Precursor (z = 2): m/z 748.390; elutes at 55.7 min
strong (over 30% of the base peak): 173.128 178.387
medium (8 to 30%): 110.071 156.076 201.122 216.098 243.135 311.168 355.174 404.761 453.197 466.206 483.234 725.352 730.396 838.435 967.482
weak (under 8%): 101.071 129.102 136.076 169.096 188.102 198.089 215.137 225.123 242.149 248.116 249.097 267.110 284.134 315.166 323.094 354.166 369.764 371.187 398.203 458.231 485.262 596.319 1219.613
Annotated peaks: y1 +H at 156.076, y2 +Q at 284.134, y3 +A at 355.174, y4 +Q at 483.234, y5 +L at 596.319, y6 +E at 725.352, y7 +I at 838.435, y8 +E at 967.482, b2 +TV at 201.122, b3 +N at 315.166, y2-NH3 at 267.110, y4-NH3 at 466.206, b4-H2O at 398.203, a2 at 173.128, internal LEIE at 485.262, immonium Q at 101.071, immonium H at 110.071
Top hit: TVNTLEIELQAQH, probability 99%
Theoretical neutral mass: 1494.7678 Da
Protein's organism: Homo sapiens
Observed mass: 1494.765 Da
Cleavage: one end was not made by the enzyme

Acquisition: The sample comes from Homo sapiens. Recorded for this sample: material: facial skin (microdermabrasion sample). Proteolytic enzyme: trypsin. Instrument = Orbitrap Fusion Lumos; fragmentation = HCD.